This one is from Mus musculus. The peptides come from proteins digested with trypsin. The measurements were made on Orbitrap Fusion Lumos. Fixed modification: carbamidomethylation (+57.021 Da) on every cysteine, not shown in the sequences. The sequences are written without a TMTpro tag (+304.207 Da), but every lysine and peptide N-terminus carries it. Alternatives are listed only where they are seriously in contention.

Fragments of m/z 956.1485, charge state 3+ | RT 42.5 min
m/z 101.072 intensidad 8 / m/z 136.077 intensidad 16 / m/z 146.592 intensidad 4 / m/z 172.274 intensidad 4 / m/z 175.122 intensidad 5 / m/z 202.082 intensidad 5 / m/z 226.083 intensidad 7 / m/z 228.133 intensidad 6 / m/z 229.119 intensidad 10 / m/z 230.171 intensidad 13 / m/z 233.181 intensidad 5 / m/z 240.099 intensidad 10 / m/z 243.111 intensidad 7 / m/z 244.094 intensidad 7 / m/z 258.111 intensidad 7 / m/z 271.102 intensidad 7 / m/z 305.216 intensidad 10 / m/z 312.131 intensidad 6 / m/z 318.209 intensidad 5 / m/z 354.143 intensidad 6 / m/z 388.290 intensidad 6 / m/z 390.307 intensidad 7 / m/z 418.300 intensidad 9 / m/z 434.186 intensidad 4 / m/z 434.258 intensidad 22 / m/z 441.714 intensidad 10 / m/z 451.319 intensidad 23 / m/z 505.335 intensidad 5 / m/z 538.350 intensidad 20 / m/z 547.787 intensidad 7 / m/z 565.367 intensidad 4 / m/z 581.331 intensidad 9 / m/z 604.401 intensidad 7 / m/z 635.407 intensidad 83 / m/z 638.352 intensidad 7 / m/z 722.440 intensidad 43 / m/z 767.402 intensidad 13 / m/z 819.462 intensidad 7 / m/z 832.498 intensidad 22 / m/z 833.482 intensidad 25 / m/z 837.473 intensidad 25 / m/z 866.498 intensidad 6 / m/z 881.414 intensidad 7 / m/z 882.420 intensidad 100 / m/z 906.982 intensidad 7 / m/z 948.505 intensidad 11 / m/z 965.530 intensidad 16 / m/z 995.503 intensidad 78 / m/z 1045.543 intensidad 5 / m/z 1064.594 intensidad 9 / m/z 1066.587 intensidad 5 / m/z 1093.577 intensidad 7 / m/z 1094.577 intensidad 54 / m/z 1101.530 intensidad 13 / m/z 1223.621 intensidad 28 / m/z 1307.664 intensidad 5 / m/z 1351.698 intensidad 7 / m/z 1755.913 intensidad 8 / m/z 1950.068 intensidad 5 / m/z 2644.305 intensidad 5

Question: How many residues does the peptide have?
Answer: 20 residues in total.

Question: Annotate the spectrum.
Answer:
  101.072 imm Q
  136.077 imm Y
  202.082 int(NS)
  228.133 int(VQ)
  229.119 int(DL)
  240.099 int(EQ-H2O)
  243.111 int(QN)
  244.094 int(QD)
  258.111 int(EQ)
  305.216 cleaved tag
  318.209 y3++
  434.258 b1
  451.319 y1
  538.350 y2
  581.331 b2
  635.407 y3
  638.352 b3
  722.440 y4
  767.402 b4
  819.462 y5-H2O
  837.473 y5
  882.420 b5
  948.505 y6-NH3
  965.530 y6
  995.503 b6
  1064.594 y7
  1094.577 b7
  1223.621 b8
  1351.698 b9

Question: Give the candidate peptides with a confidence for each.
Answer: EFGEDLVEQNSSYVQDSPSK 99%

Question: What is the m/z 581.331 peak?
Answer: It is b2 at m/z 581.331: the first 2 residues (EF), charge 1+.

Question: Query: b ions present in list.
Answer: b1, b2, b3, b4, b5, b6, b7, b8 and b9.

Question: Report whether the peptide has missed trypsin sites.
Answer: None.